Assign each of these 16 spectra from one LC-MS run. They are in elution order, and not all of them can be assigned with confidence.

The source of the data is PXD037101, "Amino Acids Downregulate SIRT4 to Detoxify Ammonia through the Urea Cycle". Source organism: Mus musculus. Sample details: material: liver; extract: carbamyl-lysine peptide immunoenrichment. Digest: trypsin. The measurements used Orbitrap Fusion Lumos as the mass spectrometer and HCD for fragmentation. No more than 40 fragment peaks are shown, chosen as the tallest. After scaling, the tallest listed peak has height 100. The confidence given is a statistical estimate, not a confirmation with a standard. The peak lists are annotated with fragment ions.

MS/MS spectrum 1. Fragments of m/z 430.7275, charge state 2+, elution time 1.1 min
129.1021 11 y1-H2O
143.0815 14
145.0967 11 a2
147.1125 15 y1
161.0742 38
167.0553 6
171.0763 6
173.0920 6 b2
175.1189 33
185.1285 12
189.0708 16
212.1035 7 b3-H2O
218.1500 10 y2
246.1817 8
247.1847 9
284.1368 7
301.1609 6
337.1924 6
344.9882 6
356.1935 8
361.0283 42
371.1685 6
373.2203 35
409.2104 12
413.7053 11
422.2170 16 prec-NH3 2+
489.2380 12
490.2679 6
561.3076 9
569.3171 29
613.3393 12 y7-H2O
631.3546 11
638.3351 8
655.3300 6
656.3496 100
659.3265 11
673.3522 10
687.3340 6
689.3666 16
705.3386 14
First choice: ATGAAAAEAK
Chance of being right: 0.90
Elemental formula: C35H61N11O14 | Organism: Mus musculus

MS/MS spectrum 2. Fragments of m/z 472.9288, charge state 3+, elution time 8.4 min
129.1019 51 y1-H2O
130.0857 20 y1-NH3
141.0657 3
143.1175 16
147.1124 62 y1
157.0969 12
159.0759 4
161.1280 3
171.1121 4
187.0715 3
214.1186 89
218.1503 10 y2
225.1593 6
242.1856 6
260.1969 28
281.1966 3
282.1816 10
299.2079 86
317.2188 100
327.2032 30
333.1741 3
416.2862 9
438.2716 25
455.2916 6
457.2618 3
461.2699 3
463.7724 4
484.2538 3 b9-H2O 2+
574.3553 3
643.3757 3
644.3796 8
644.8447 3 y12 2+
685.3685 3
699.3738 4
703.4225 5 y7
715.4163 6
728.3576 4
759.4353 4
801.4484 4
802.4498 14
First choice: KSSHHHGLTITAK
Chance of being right: 0.90
Elemental formula: C61H101N21O18 | Organism: Mus musculus
Apparently also in the isolation window: GENALKDAK, charge 2, m/z 473.25; its peaks: b2 187.07, y3 333.17, y4 461.27, y5 574.36, b7 728.36, y7 759.44

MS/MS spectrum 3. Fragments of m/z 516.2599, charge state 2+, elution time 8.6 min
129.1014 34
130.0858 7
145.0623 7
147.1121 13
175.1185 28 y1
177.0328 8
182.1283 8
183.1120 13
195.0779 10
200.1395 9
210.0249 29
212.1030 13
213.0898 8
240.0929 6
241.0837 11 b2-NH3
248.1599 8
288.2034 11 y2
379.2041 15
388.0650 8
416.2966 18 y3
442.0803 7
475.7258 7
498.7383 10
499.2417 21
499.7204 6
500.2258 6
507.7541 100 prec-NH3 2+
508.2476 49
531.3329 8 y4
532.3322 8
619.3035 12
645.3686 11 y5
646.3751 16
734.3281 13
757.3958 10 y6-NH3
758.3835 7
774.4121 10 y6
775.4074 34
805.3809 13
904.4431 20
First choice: QEENDKLR
Chance of being right: 0.99
Elemental formula: C41H70N14O17 | Organism: Mus musculus

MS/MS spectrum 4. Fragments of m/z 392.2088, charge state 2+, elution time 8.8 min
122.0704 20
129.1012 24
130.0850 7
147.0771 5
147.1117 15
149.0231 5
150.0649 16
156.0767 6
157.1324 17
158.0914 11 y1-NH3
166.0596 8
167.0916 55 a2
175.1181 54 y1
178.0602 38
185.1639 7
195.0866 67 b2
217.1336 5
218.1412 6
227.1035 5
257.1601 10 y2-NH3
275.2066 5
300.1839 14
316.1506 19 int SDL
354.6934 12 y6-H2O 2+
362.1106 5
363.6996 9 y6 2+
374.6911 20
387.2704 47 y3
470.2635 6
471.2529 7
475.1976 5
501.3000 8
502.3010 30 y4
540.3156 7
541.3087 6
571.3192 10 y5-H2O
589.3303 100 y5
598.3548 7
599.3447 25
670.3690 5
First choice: GHSDLVR
Chance of being right: 0.99
Elemental formula: C32H54N12O11 | Organism: Mus musculus

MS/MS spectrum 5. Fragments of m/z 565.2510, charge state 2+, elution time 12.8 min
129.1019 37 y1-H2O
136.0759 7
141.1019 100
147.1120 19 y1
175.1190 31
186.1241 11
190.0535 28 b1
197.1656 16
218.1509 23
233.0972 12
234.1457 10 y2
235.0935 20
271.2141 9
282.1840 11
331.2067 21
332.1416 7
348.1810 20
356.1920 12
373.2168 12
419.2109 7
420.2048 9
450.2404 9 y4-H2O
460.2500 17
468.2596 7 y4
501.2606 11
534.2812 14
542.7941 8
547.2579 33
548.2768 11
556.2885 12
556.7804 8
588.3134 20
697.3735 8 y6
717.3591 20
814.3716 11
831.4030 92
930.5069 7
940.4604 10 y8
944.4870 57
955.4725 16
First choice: (ac)-M(ox)DQTQHPSK
Chance of being right: 0.90
Elemental formula: C45H72N14O18S | Organism: Mus musculus

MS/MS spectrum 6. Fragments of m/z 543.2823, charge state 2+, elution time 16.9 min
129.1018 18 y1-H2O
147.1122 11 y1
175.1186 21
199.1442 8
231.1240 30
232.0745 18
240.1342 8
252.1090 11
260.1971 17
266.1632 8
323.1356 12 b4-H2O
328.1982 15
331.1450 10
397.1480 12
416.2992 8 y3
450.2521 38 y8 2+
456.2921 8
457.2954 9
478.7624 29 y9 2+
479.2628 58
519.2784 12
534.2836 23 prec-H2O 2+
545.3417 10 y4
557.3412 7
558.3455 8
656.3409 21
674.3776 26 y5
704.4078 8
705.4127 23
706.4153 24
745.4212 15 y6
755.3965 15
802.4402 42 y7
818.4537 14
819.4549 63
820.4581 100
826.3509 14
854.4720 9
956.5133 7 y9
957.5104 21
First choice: EGPGAEELRK
Chance of being right: 0.99
Elemental formula: C45H76N14O17 | Organism: Mus musculus
Apparently also in the isolation window: AC(cam)VVHGSDLK, charge 2, m/z 543.28; its peaks: b2 232.07, y2 260.20, b3 331.15, y5 519.28, y6 656.34, b8 826.35, y8 854.47

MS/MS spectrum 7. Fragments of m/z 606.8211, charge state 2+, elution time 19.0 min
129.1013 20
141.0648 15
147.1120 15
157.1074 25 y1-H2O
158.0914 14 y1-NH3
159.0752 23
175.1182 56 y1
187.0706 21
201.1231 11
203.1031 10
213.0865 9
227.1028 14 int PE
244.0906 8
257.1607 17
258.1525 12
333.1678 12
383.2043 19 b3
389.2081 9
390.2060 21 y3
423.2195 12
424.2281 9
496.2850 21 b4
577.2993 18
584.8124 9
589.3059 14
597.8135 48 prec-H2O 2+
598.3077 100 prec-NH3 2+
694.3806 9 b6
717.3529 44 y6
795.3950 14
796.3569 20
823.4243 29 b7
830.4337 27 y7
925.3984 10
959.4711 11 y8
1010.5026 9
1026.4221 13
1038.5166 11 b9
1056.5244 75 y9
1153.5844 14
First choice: RPEIPTEQSR
Chance of being right: 0.99
Elemental formula: C50H85N17O18 | Organism: Mus musculus

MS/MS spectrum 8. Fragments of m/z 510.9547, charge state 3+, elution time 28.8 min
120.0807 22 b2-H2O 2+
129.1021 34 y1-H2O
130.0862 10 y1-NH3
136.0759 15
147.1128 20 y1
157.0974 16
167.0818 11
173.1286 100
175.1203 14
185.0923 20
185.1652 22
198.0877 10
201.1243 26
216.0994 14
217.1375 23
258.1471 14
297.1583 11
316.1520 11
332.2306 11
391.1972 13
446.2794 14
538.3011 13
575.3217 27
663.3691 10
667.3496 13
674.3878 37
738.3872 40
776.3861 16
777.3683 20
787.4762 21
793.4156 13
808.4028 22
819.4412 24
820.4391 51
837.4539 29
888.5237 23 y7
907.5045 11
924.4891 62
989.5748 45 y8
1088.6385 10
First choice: QKIDGTERETILK
Chance of being right: 0.90
Elemental formula: C65H115N19O23

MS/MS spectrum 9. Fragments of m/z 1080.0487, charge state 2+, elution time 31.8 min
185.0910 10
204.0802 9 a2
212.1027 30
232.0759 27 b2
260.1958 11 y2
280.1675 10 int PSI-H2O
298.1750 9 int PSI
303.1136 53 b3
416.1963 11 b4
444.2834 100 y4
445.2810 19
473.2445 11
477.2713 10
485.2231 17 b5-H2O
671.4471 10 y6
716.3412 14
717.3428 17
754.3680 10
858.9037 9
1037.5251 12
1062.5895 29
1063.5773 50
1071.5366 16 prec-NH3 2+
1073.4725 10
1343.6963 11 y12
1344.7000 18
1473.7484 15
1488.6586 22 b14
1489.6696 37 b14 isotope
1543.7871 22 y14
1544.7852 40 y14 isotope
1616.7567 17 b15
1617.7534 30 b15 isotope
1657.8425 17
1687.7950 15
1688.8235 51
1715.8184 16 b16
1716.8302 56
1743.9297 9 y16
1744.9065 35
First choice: AC(cam)ALSIAESC(cam)RPGDKVPSIK
Chance of being right: 0.90
Elemental formula: C90H155N27O30S2 | Organism: Mus musculus

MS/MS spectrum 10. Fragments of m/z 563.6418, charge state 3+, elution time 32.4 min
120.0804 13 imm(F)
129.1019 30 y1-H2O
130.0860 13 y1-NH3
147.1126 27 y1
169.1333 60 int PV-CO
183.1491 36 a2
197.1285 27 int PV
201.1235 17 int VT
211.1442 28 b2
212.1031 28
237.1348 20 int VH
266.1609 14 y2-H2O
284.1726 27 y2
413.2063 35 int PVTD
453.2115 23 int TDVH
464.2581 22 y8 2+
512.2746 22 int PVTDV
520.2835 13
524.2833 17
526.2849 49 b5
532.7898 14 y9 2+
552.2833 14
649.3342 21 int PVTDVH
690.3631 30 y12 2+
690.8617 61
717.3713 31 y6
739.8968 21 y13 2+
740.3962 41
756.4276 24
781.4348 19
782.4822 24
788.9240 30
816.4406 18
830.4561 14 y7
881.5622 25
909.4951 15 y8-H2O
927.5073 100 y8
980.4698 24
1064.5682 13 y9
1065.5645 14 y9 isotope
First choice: LPVTDVHPLSQAFHK
Chance of being right: 0.99
Elemental formula: C78H121N21O21 | Organism: Mus musculus

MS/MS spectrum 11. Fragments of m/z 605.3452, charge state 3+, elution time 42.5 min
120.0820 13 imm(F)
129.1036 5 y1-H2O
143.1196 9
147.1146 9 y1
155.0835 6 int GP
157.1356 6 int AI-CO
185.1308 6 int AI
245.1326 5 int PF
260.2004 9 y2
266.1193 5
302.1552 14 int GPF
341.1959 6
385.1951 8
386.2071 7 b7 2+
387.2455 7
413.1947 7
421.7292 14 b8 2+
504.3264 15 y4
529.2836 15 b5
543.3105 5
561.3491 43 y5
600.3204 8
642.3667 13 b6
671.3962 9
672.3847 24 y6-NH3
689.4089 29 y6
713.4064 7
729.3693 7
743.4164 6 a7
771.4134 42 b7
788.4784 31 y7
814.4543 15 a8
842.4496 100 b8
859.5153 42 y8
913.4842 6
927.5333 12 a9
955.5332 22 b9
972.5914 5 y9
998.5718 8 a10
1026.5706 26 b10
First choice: GSRVEIEAIAVQGPFIK
Chance of being right: 0.99
Elemental formula: C82H136N22O24 | Organism: Mus musculus

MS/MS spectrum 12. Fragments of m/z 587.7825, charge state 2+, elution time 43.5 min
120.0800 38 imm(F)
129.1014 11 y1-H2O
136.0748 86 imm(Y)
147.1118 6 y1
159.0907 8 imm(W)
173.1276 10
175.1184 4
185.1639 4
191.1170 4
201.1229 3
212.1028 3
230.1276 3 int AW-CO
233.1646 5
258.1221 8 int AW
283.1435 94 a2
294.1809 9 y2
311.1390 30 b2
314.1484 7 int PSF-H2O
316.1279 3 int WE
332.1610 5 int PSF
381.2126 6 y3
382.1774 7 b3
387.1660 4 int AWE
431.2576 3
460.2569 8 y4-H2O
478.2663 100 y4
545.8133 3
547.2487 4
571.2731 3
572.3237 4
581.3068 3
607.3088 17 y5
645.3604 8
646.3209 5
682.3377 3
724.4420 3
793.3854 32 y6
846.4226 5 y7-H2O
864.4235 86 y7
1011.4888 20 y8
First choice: YFAWEPSFK
Chance of being right: 0.99
Elemental formula: C60H75N11O14

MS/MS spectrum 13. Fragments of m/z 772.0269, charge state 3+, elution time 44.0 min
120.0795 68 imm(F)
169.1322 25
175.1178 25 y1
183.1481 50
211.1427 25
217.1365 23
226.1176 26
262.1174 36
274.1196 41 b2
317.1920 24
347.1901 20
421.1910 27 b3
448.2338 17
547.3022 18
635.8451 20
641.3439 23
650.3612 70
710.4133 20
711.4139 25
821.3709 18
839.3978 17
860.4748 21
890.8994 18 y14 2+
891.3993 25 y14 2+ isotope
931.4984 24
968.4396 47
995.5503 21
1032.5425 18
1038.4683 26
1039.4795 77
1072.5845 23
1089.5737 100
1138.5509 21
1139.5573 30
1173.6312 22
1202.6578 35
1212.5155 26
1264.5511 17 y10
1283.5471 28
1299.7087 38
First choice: IC(cam)FIPQYQFQSNHMDMVR
Chance of being right: 0.80
Alternatives: LDNC(cam)HSTPLHVAEYMLDAAR as its M+1 isotope, 0.05
Another sequence also explains some of the peaks.
Apparently also in the isolation window: FNADEFEDMVAEK, charge 2, m/z 772.83; its peaks: b2 262.12, y3 347.19, y7 821.37, y8 968.44, y11 1283.55

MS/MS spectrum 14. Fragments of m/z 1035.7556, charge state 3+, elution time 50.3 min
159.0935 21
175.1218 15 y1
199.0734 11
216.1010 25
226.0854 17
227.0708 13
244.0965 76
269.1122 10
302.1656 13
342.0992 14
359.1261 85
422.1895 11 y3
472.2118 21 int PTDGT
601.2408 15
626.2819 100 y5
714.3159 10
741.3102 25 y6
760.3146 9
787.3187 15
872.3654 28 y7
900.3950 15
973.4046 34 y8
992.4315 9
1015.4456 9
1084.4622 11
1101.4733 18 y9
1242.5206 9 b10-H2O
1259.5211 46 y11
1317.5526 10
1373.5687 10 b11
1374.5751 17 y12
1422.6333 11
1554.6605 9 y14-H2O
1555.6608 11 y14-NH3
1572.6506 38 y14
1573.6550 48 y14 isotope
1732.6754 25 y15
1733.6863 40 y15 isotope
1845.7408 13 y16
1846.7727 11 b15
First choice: EM(ox)FDDVSYEKIC(cam)PTDGTQTMDGFC(cam)SR
Chance of being right: 0.90
Elemental formula: C128H193N33O49S4 | Organism: Mus musculus

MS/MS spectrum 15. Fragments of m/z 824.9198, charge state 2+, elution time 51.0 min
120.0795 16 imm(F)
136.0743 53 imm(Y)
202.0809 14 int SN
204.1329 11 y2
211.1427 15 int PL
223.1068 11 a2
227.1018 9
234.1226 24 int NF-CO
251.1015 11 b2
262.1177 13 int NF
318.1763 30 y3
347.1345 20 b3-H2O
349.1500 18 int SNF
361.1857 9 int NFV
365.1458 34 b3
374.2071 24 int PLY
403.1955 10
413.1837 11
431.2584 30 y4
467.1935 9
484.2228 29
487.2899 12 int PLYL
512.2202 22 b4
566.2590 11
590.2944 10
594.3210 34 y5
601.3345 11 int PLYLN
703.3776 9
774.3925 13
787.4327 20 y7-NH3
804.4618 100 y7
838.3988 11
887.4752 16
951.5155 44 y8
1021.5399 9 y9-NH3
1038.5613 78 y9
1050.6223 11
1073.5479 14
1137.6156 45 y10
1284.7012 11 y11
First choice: YSNFVSFPLYLNGK
Chance of being right: 0.99
Elemental formula: C80H113N17O21 | Organism: Mus musculus

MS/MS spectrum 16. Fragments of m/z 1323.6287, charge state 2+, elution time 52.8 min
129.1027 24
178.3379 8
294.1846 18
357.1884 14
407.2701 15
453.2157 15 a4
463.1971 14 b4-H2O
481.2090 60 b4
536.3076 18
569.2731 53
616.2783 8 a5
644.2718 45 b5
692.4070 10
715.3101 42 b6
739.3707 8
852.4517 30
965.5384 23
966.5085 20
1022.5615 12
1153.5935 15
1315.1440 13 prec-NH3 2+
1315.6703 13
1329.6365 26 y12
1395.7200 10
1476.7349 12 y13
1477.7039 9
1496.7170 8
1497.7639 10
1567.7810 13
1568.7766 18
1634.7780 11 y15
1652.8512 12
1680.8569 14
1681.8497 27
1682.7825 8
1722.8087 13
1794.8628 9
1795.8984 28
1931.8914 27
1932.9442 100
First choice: (ac)-AETHYAPLSSAFPFVTSYQTGSSR
Chance of being right: 0.90
Elemental formula: C119H172N30O39